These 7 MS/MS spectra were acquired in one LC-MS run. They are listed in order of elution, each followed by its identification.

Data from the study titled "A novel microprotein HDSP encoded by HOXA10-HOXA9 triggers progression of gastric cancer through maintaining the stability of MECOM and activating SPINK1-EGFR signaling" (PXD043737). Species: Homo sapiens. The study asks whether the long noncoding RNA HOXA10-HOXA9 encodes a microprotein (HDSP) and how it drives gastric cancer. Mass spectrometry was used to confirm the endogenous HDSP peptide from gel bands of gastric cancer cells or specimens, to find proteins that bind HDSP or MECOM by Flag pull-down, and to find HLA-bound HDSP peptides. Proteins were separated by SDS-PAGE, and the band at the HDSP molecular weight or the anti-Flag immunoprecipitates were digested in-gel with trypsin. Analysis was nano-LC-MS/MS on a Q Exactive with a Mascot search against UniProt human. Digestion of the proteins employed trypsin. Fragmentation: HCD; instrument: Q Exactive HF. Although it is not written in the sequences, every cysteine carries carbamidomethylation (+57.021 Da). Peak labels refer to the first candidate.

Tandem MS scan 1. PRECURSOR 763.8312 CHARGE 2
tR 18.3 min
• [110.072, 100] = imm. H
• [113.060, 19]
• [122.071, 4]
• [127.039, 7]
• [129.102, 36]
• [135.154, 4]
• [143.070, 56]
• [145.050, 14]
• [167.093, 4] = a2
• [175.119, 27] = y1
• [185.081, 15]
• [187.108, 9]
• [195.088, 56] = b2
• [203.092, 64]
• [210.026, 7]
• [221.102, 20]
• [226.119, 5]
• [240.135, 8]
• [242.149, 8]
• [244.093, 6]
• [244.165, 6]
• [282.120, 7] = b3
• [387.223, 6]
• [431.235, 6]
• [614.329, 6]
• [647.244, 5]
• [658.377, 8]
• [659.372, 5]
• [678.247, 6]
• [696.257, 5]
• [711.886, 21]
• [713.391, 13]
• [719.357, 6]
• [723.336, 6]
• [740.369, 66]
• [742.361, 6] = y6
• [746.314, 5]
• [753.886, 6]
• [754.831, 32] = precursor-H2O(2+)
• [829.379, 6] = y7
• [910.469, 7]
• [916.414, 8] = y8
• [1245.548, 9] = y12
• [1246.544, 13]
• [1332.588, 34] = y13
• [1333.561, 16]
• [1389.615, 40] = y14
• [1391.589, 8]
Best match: HGSGSGQSSSYGPYR [0.99]
Mods: none
Theoretical neutral mass: 1525.6546 Da
Share of listed intensity explained: 40%
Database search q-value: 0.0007

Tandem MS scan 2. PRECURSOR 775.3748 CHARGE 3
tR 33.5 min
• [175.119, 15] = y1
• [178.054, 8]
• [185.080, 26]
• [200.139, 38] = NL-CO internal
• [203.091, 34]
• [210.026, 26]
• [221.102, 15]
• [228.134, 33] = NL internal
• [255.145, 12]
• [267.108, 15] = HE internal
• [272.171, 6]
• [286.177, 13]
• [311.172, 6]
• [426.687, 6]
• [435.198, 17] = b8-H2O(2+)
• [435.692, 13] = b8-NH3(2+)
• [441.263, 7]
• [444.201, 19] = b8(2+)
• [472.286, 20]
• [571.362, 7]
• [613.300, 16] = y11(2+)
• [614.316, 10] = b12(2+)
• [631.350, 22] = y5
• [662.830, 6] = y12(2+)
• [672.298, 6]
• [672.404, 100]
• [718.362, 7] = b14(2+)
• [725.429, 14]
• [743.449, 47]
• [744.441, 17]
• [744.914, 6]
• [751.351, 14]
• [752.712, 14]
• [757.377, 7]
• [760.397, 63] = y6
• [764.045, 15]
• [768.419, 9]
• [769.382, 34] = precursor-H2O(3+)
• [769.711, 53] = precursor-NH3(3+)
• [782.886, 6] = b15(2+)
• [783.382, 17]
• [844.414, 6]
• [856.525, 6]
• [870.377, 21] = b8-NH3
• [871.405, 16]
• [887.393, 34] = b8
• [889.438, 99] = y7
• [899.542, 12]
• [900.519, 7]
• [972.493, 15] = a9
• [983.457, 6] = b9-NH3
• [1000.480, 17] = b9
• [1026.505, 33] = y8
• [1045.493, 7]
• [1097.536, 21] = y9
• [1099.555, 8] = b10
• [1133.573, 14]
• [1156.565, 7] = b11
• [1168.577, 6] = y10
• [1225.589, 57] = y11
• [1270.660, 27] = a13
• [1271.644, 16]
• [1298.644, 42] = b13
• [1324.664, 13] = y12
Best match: QSAERNSNLVGAAHEELQQSR [0.90]
Mods: none
Theoretical neutral mass: 2323.1265 Da
Share of listed intensity explained: 59%
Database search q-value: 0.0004

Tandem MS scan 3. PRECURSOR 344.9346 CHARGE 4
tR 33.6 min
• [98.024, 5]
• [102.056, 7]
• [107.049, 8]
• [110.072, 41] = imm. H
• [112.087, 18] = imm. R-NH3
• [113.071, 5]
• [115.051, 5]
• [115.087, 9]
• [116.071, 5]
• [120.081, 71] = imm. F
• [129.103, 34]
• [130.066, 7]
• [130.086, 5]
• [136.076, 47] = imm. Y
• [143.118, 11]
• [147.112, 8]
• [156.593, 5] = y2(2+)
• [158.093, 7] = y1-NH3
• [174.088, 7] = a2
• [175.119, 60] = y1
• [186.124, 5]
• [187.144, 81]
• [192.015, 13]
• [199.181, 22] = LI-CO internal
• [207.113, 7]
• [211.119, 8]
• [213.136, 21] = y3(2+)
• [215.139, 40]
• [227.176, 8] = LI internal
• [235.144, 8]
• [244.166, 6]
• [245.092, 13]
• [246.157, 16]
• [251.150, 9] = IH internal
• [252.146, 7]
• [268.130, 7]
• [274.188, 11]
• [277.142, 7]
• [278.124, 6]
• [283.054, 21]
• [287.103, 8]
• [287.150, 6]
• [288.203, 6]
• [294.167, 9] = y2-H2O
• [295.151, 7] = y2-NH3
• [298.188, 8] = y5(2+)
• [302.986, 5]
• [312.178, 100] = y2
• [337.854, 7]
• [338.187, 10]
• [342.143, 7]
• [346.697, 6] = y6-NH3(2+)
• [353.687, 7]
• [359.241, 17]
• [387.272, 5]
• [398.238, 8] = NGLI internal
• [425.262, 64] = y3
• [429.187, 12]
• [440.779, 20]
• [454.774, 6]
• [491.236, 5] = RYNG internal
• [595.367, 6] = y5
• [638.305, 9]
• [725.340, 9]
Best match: NSFRYNGLIHR [0.90]
Mods: none
Theoretical neutral mass: 1375.7109 Da
Share of listed intensity explained: 51%
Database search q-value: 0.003

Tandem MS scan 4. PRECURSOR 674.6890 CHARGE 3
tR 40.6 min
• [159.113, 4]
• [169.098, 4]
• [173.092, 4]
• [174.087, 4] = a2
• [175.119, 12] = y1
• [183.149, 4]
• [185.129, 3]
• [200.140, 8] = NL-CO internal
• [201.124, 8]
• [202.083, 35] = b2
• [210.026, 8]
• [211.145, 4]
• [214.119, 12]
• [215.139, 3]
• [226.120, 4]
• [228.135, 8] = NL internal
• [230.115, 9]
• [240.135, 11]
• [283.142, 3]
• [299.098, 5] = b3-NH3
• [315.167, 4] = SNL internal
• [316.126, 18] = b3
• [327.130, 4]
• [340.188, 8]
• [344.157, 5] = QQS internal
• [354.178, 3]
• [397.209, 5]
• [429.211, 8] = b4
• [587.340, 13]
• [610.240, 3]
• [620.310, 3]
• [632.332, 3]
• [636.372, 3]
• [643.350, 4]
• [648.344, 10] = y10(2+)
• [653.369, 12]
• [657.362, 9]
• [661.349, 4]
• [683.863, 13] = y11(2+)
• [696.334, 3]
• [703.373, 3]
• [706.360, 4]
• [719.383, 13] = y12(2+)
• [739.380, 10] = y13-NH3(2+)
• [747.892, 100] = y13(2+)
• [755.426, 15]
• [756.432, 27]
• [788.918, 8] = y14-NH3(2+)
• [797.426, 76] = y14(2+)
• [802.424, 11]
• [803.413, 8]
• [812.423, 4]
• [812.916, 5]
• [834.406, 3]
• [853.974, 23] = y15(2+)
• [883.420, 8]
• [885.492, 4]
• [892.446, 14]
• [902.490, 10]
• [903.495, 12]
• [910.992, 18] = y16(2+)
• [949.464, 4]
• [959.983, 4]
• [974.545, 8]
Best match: NSNLVGAAHEELQQSRIR [0.90]
Mods: none
Theoretical neutral mass: 2021.0402 Da
Share of listed intensity explained: 55%
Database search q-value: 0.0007

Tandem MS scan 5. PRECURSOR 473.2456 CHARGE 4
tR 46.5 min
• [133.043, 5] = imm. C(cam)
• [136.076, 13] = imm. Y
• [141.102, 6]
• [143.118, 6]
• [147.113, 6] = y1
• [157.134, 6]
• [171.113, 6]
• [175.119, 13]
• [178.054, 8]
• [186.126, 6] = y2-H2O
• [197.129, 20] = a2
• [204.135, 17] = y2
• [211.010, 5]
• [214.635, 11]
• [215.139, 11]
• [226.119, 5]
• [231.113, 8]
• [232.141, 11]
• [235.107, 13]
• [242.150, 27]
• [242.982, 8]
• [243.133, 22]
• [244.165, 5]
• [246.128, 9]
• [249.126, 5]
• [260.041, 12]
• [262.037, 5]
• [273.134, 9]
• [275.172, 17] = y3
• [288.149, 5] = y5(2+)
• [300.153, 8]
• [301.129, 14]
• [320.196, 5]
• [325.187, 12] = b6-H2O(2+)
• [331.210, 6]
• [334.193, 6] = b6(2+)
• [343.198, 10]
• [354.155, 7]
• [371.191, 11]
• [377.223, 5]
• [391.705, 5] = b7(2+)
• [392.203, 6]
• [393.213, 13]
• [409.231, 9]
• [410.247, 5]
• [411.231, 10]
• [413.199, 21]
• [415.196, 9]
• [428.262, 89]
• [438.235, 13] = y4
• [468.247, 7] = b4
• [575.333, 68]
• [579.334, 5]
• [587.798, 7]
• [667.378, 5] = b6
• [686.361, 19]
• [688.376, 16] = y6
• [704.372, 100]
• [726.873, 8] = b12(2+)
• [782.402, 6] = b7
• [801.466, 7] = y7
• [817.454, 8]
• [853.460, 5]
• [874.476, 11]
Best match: (pyro)-QLKDKADFCIIHYAGK [0.99]
Mods: cyclisation to pyroglutamate on the N-terminus
Theoretical neutral mass: 1888.9506 Da
Share of listed intensity explained: 21%
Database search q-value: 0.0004

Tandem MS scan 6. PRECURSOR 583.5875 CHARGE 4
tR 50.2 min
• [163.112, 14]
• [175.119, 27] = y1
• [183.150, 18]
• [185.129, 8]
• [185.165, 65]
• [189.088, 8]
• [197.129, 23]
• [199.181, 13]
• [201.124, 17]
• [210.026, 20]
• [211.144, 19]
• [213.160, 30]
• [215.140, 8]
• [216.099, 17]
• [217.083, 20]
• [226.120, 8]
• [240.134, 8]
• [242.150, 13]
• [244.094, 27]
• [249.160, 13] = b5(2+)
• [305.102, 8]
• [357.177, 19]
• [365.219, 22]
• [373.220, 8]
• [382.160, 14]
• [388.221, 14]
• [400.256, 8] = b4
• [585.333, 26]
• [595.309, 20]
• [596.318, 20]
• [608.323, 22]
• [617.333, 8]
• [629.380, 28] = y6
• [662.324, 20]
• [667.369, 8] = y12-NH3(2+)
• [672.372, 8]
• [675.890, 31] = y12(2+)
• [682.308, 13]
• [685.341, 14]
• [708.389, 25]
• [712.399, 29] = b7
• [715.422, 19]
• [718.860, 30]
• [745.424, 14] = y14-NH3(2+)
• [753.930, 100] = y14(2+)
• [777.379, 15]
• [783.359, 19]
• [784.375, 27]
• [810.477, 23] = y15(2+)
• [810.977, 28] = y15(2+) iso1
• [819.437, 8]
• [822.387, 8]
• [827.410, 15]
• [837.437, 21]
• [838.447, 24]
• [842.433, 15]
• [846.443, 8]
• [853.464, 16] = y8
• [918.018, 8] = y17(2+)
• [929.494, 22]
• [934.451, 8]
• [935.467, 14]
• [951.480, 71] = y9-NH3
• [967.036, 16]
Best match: KGLTPSQIGVILRDSHGVAQVR [0.90]
Mods: none
Theoretical neutral mass: 2330.3183 Da
Share of listed intensity explained: 32%
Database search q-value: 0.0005

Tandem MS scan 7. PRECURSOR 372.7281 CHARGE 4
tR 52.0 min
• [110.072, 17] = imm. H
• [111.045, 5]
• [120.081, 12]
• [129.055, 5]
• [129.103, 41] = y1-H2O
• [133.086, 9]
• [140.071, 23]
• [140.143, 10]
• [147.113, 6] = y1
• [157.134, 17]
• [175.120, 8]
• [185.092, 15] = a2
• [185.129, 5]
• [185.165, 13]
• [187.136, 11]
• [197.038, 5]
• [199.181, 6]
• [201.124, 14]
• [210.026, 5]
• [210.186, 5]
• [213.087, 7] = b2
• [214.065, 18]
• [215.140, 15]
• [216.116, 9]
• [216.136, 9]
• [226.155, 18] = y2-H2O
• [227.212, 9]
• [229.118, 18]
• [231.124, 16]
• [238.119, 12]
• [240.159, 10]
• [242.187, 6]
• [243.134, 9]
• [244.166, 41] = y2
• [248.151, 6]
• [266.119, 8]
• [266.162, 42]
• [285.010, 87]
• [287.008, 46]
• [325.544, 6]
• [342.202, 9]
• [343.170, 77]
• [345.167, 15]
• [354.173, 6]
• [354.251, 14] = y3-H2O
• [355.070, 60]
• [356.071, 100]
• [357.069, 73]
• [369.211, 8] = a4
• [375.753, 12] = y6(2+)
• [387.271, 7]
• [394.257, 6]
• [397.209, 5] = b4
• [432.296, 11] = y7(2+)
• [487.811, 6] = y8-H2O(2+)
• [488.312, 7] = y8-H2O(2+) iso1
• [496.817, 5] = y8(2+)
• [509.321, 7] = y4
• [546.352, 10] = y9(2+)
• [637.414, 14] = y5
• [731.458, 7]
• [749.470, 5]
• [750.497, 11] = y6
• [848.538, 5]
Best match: (pyro)-QTALVELLKHKPK [0.99]
Mods: cyclisation to pyroglutamate on the N-terminus
Theoretical neutral mass: 1486.8871 Da
Share of listed intensity explained: 23%
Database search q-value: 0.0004